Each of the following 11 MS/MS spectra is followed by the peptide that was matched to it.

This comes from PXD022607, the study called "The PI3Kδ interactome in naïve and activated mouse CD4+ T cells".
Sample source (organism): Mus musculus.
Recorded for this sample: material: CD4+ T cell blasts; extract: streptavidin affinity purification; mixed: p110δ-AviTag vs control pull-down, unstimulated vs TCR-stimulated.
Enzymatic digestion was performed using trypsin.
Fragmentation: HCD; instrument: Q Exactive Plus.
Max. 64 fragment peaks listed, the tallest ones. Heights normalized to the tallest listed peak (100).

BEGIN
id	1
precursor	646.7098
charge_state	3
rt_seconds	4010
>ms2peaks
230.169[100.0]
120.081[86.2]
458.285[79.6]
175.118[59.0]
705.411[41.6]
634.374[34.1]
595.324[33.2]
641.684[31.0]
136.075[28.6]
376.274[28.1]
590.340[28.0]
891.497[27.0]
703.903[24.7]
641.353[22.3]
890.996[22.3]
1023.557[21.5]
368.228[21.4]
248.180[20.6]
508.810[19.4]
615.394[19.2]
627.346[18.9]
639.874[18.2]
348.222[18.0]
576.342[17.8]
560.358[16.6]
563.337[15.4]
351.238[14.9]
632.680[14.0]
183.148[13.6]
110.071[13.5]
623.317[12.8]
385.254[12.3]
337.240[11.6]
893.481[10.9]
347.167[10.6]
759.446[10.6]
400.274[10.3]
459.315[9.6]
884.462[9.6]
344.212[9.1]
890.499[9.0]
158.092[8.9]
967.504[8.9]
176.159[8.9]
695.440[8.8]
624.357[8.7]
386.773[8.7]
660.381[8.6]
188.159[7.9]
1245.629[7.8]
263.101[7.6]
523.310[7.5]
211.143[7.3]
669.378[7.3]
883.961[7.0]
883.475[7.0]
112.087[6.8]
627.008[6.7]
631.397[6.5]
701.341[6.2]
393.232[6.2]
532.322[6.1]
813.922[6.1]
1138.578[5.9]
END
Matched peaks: 175.118 is y1 +R | 385.254 is y3 +PL | 532.322 is y4 +F | 660.381 is y5 +Q | 759.446 is y6 +V | 1023.557 is y8 +TY | 1138.578 is y9 +D | 344.212 is b1 +[TMT6plex]-N | 351.238 is b2^2+ +K[TMT6plex] | 458.285 is b4^2+ +VD | 508.810 is b5^2+ +T | 590.340 is b6^2+ +Y | 639.874 is b7^2+ +V | 703.903 is b8^2+ +Q | 158.092 is y1-NH3 | 368.228 is y3-NH3 | 112.087 is immonium R-NH3 | 120.081 is immonium F | 136.075 is immonium Y | 230.169 is cleaved tag
Possible peptides:
1. [TMT6plex]-NK[TMT6plex]VDTYVQFPLR [0.99]
Elemental formula: C84[13C]8H146N20[15N]2O23
Matched intensity: 48%
From protein: Ubiquitin carboxyl-terminal hydrolase 3 (Usp3, Q91W36)

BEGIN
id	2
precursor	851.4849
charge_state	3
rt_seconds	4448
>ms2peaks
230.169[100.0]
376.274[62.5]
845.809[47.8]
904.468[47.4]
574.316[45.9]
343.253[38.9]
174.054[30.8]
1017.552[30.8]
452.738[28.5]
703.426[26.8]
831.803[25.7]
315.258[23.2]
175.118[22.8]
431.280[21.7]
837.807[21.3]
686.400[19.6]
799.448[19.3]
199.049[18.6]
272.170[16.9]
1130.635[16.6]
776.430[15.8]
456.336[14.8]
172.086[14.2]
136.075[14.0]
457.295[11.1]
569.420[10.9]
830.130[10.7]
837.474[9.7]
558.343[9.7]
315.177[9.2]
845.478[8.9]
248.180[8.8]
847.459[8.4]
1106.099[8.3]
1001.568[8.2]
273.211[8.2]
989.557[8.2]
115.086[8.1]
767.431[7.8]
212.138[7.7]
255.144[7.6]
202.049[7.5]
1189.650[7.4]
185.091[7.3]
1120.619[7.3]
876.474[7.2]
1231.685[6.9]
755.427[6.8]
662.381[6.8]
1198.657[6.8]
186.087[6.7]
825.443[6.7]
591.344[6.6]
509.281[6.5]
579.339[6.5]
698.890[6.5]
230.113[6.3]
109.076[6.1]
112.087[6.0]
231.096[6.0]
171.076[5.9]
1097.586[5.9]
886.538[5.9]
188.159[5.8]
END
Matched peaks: 175.118 is y1 +R | 272.170 is y2 +P | 776.430 is y12^2+ | 343.253 is b1 +[TMT6plex]-I | 456.336 is b2 +I | 569.420 is b3 +L | 886.538 is b6 +STE | 1001.568 is b7 +D | 579.339 is b8^2+ +R | 255.144 is y2-NH3 | 767.431 is y12-H2O^2+ | 825.443 is y13-NH3^2+ | 315.258 is a1 | 845.478 is prec-H2O^3+ | 845.809 is prec-NH3^3+ | 112.087 is immonium R-NH3 | 136.075 is immonium Y | 230.169 is cleaved tag
Possible peptides:
1. [TMT6plex]-IILSTEDRYIVTQYSLRPR [0.90]
Elemental formula: C112[13C]4H191N30[15N]O33
Matched intensity: 35%
From protein: Delta(14)-sterol reductase LBR (Lbr, Q3U9G9)

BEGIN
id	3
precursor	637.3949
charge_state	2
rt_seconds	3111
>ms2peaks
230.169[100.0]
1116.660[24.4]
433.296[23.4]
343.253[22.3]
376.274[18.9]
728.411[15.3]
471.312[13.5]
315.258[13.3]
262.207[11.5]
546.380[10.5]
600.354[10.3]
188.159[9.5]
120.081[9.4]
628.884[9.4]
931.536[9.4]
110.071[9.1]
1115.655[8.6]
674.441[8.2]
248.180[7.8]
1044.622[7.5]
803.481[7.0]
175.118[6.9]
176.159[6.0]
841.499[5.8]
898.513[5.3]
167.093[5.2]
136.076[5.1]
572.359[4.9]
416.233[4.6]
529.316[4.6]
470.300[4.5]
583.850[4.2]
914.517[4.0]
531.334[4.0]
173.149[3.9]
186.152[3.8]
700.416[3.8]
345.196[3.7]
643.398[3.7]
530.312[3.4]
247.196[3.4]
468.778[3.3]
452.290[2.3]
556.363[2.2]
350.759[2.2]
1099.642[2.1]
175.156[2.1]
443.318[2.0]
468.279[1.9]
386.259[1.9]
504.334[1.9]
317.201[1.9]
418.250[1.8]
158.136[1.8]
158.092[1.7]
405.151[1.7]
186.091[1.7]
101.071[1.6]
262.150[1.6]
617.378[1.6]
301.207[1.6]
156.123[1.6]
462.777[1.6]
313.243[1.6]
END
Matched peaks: 376.274 is y1 +K[TMT6plex] | 433.296 is y2 +G | 546.380 is y3 +L | 674.441 is y4 +Q | 803.481 is y5 +E | 931.536 is y6 +Q | 343.253 is b1 +[TMT6plex]-L | 471.312 is b2 +Q | 600.354 is b3 +E | 728.411 is b4 +Q | 841.499 is b5 +L | 898.513 is b6 +G | 914.517 is y6-NH3 | 315.258 is a1 | 443.318 is a2 | 572.359 is a3 | 700.416 is a4 | 628.884 is prec-NH3^2+ | 101.071 is immonium Q | 230.169 is cleaved tag
Possible peptides:
1. [TMT6plex]-LQEQLGK[TMT6plex] [0.99]
Elemental formula: C51[13C]8H102N12[15N]2O16
Matched intensity: 60%
From protein: Ribosome-binding protein 1 (Rrbp1, Q99PL5)

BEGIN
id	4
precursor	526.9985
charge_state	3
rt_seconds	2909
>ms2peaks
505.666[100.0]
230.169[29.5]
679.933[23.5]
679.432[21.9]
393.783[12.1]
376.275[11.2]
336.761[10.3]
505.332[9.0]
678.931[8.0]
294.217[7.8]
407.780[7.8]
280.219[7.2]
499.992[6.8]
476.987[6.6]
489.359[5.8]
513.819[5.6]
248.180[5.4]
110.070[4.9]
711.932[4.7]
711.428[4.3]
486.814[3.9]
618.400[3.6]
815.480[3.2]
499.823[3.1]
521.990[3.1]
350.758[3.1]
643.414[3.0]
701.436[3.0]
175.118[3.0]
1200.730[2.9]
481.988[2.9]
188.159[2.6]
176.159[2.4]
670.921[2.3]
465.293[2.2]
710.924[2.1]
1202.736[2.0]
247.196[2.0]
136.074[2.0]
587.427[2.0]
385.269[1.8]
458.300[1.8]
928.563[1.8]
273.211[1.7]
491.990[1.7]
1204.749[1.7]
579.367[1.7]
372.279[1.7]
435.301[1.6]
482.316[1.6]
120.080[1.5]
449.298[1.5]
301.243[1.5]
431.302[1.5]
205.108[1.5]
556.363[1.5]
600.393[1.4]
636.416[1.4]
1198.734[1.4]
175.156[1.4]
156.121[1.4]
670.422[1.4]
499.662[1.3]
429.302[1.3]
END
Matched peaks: 376.275 is y1 +K[TMT6plex] | 489.359 is y2 +L | 618.400 is y3 +E | 587.427 is b1 +[TMT6plex]-K[TMT6plex] | 294.217 is b1^2+ | 350.758 is b2^2+ +I | 407.780 is b3^2+ +N | 600.393 is y3-H2O | 701.436 is y4-CH4SO | 815.480 is y5-CH4SO | 928.563 is y6-CH4SO | 505.666 is prec-CH4SO^3+ | 230.169 is cleaved tag
Possible peptides:
1. [TMT6plex]-K[TMT6plex]INM[Oxidation]ELK[TMT6plex] [0.85]
2. [TMT6plex]-K[TMT6plex]LNM[Oxidation]ELK[TMT6plex] [0.05]
The I/L forms fit the peaks equally well.
Elemental formula: C62[13C]12H130N13[15N]3O18S
Matched intensity: 47%

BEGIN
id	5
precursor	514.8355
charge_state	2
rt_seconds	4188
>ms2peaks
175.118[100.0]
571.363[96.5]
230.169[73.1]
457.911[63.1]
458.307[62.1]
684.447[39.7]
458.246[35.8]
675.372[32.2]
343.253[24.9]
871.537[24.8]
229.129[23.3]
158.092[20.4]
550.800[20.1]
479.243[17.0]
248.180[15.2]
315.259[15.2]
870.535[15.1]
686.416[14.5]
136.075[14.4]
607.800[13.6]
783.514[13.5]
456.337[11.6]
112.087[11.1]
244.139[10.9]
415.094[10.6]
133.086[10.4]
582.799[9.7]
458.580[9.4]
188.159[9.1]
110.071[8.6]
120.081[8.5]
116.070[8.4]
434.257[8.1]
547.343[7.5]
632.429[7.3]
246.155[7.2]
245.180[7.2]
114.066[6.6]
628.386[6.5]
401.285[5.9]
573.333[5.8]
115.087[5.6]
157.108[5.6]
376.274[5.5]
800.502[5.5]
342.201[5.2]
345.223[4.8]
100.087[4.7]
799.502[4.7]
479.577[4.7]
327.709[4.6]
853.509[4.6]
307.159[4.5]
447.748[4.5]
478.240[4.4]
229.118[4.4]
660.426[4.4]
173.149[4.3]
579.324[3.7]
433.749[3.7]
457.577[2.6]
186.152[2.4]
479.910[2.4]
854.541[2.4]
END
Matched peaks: 175.118 is y1 +R | 246.155 is y2 +A | 345.223 is y3 +V | 458.307 is y4 +I | 573.333 is y5 +D | 686.416 is y6 +L | 343.253 is b1 +[TMT6plex]-L | 456.337 is b2 +L | 571.363 is b3 +D | 684.447 is b4 +I | 783.514 is b5 +V | 157.108 is y1-H2O | 158.092 is y1-NH3 | 229.129 is y2-NH3 | 315.259 is a1 | 229.118 is LD internal | 342.201 is LDI internal | 112.087 is immonium R-NH3 | 230.169 is cleaved tag
Possible peptides:
1. [TMT6plex]-LLDIVAR [0.99]
Elemental formula: C44[13C]4H86N11[15N]O12
Matched intensity: 54%
From protein: Heat shock protein 75 kDa, mitochondrial (Trap1, Q9CQN1)

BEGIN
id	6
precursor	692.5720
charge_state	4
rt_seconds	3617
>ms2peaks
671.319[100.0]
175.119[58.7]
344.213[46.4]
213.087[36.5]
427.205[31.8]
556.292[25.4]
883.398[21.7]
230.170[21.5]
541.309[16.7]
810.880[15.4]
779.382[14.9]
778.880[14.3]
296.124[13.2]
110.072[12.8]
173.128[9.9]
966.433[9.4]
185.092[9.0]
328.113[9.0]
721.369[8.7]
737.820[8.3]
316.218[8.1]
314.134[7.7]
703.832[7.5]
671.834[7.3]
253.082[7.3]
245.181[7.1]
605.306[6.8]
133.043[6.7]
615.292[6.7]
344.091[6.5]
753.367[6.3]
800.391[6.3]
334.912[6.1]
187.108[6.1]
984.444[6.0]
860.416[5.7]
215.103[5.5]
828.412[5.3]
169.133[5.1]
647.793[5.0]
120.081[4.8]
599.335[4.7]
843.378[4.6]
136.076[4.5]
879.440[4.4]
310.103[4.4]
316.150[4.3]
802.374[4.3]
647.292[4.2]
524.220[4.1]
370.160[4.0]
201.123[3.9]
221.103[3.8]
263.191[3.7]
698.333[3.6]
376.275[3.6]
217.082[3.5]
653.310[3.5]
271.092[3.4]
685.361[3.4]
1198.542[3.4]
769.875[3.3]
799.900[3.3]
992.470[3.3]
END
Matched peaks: 175.119 is y1 +R | 427.205 is y3 +HD | 698.333 is y5 +RD | 344.213 is b1 +[TMT6plex]-N | 556.292 is b3 +PD | 671.319 is b4 +D | 883.398 is b6 +PD | 984.444 is b7 +T | 1198.542 is b9 +VD | 524.220 is y4-H2O | 653.310 is b4-H2O | 966.433 is b7-H2O | 316.218 is a1 | 173.128 is TV-CO internal | 185.092 is PD-CO internal | 187.108 is VD-CO internal | 201.123 is TV internal | 213.087 is PD internal | 215.103 is VD internal | 217.082 is DT internal | 296.124 is PDT-H2O internal | 314.134 is PDT internal | 316.150 is DTV internal | 328.113 is PDD internal | 110.072 is immonium H | 230.170 is cleaved tag
Possible peptides:
1. [TMT6plex]-NPDDPDTVDVIM[Oxidation]HM[Oxidation]LDRDHDR [0.90]
Elemental formula: C110[13C]4H180N33[15N]O42S2
Matched intensity: 66%

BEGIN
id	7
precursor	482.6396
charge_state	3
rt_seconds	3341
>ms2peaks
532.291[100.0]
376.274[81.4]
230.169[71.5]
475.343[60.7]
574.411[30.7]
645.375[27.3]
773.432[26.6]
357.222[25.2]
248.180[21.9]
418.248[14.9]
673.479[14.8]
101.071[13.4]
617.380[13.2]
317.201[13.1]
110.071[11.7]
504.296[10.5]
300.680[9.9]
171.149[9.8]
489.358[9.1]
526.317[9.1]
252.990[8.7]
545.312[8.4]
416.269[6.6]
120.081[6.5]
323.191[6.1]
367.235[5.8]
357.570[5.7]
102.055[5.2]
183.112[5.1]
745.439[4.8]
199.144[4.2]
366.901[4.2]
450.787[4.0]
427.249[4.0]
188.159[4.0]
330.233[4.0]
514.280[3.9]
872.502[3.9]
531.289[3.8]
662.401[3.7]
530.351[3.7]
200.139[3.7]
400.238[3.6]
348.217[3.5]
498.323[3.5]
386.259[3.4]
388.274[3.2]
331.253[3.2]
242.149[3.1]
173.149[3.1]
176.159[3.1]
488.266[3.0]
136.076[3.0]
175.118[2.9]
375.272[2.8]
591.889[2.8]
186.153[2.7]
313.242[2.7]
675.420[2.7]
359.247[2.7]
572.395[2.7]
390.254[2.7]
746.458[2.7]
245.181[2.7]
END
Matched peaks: 376.274 is y1 +K[TMT6plex] | 475.343 is y2 +V | 574.411 is y3 +V | 673.479 is y4 +V | 317.201 is b1 +[TMT6plex]-S | 418.248 is b2 +T | 532.291 is b3 +N | 645.375 is b4 +I | 773.432 is b5 +Q | 872.502 is b6 +V | 359.247 is y1-NH3 | 400.238 is b2-H2O | 514.280 is b3-H2O | 390.254 is a2 | 504.296 is a3 | 617.380 is a4 | 745.439 is a5 | 171.149 is VV-CO internal | 199.144 is VV internal | 242.149 is IQ internal | 101.071 is immonium Q | 230.169 is cleaved tag
Possible peptides:
1. [TMT6plex]-STNIQVVVK[TMT6plex] [0.99]
Elemental formula: C59[13C]8H118N14[15N]2O18
Matched intensity: 69%
From protein: DNA mismatch repair protein Mlh1 (Mlh1, Q9JK91)

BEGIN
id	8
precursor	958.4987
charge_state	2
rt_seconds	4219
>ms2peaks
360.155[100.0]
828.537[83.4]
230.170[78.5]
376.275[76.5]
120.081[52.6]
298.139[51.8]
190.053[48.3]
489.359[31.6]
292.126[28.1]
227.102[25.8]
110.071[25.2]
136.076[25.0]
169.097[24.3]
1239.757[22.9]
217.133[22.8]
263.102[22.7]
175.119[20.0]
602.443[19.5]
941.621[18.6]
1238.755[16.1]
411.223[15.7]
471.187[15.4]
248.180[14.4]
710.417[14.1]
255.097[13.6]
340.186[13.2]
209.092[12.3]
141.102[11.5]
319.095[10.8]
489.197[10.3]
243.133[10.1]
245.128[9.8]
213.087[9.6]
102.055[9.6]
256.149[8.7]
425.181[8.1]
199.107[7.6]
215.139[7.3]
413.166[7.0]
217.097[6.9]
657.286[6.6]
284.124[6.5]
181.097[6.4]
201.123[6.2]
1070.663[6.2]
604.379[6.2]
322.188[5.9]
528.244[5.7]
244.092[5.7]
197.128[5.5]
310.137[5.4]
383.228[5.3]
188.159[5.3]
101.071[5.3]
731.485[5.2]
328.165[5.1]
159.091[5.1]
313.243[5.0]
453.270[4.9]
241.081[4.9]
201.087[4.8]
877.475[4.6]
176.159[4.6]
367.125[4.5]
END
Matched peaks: 376.275 is y1 +K[TMT6plex] | 489.359 is y2 +L | 602.443 is y3 +L | 731.485 is y4 +E | 828.537 is y5 +P | 941.621 is y6 +L | 1070.663 is y7 +E | 1238.755 is y9 +PA | 190.053 is b1 +[Acetyl]-M[Oxidation] | 319.095 is b2 +E | 255.097 is b2-CH4SO | 284.124 is DPA internal | 298.139 is PAE internal | 340.186 is ELP internal | 360.155 is PFD internal | 411.223 is PAEL internal | 413.166 is DPAE internal | 453.270 is LPEL internal | 489.197 is EPFD internal | 528.244 is PFDPA internal | 657.286 is PFDPAE internal | 102.055 is immonium E | 120.081 is immonium F | 230.170 is cleaved tag | 1239.757 is y9 iso1
Possible peptides:
1. [Acetyl]-M[Oxidation]EPFDPAELPELLK[TMT6plex] [0.99]
Elemental formula: C85[13C]4H139N16[15N]O27S
Matched intensity: 63%
From protein: DNA primase small subunit (Prim1, P20664)

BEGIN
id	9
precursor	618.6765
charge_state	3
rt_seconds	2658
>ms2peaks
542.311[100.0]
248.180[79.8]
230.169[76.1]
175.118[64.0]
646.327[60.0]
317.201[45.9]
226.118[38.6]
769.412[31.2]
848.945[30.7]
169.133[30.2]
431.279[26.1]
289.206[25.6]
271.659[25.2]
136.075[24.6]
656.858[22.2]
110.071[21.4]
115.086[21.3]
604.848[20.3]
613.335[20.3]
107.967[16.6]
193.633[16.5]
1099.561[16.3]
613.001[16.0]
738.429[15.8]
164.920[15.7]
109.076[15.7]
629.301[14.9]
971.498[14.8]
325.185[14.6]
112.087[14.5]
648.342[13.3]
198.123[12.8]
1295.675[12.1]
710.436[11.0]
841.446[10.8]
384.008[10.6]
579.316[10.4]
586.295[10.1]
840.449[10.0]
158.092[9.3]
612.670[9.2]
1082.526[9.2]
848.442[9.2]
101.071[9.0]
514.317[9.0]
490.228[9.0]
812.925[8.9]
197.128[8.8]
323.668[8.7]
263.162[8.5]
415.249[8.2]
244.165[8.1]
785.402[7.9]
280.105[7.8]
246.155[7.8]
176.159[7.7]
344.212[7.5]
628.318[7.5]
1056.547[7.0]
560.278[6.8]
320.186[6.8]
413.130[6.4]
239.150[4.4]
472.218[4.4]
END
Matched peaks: 175.118 is y1 +R | 646.327 is y5 | 323.668 is y5^2+ | 656.858 is y11^2+ | 769.412 is y13^2+ +PQ | 317.201 is b1 +[TMT6plex]-S | 542.311 is b3 +PQ | 738.429 is b5 +PV | 604.848 is b9^2+ | 840.449 is b13^2+ | 158.092 is y1-NH3 | 629.301 is y5-NH3 | 785.402 is y6-NH3 | 971.498 is y8-NH3 | 1099.561 is y9-NH3 | 1295.675 is y11-NH3 | 648.342 is y11-NH3^2+ | 289.206 is a1 | 514.317 is a3 | 710.436 is a5 | 612.670 is prec-H2O^3+ | 613.001 is prec-NH3^3+ | 169.133 is PV-CO internal | 197.128 is PV internal | 198.123 is PQ-CO internal | 226.118 is PQ internal | 325.185 is QPV internal | 472.218 is PPYN internal | 101.071 is immonium Q | 112.087 is immonium R-NH3 | 136.075 is immonium Y | 230.169 is cleaved tag | 613.335 is prec-NH3^3+ iso1
Possible peptides:
1. [TMT6plex]-SPQPVQSVRPPYNR [0.90]
Elemental formula: C79[13C]4H133N24[15N]O23
Matched intensity: 64%
From protein: Nuclear receptor coactivator 3 (Ncoa3, O09000)

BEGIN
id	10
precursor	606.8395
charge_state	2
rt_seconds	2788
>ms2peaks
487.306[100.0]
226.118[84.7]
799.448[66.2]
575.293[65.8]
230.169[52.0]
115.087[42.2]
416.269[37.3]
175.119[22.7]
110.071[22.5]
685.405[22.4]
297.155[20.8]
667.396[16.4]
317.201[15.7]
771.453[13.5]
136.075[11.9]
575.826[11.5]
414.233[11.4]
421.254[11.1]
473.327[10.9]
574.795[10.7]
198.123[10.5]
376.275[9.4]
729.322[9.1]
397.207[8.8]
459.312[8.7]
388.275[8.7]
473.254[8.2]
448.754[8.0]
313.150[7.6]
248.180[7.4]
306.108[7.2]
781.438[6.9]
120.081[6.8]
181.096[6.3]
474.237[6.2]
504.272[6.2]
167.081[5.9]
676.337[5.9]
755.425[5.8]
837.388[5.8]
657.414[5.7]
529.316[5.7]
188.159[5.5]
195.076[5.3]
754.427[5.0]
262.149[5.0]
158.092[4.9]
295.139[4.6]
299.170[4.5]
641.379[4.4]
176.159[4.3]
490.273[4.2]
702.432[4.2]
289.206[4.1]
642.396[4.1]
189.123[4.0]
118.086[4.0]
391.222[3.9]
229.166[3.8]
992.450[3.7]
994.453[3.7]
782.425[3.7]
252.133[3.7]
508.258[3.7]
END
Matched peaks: 118.086 is y1 +V | 189.123 is y2 +A | 414.233 is y4 +PQ | 317.201 is b1 +[TMT6plex]-S | 416.269 is b2 +V | 487.306 is b3 +A | 685.405 is b5 +PT | 799.448 is b6 +N | 299.170 is y3-H2O | 397.207 is y4-NH3 | 667.396 is b5-H2O | 781.438 is b6-H2O | 782.425 is b6-NH3 | 289.206 is a1 | 388.275 is a2 | 459.312 is a3 | 657.414 is a5 | 771.453 is a6 | 295.139 is PTN-H2O internal | 297.155 is PQA internal | 313.150 is PTN internal | 230.169 is cleaved tag
Possible peptides:
1. [TMT6plex]-SVAPTNPQAV [0.99]
Elemental formula: C50[13C]4H90N13[15N]O17
Matched intensity: 47%
From protein: Large ribosomal subunit protein bL9m (Mrpl9, Q99N94)

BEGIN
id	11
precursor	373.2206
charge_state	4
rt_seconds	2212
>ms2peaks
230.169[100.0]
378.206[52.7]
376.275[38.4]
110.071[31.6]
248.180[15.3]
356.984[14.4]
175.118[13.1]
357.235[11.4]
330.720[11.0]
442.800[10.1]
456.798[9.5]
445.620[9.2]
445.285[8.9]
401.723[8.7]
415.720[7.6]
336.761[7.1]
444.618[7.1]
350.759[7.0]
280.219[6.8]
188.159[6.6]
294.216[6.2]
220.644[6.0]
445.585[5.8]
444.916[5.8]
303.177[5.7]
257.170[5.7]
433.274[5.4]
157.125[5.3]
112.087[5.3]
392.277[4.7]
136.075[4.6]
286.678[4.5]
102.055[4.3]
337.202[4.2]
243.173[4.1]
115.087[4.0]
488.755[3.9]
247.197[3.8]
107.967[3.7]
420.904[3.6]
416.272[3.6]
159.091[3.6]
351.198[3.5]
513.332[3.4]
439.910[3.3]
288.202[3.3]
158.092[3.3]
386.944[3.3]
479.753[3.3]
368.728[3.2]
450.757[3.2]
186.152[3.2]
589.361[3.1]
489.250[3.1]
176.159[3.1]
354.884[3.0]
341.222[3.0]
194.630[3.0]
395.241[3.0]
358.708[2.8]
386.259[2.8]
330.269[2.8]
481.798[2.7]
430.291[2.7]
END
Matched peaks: 376.275 is y1 +K[TMT6plex] | 330.720 is y3^2+ +QR | 395.241 is y4^2+ +E | 286.678 is b2^2+ +[TMT6plex]-WR | 351.198 is b3^2+ +E | 415.720 is b4^2+ +E | 479.753 is b5^2+ +Q | 450.757 is y5-H2O^2+ | 102.055 is immonium E | 112.087 is immonium R-NH3 | 159.091 is immonium W | 230.169 is cleaved tag
Possible peptides:
1. [TMT6plex]-WREEQRK[TMT6plex] [0.85]
Elemental formula: C60[13C]8H110N18[15N]2O17
Matched intensity: 34%
From protein: Probable ATP-dependent RNA helicase DDX46 (Ddx46, Q569Z5)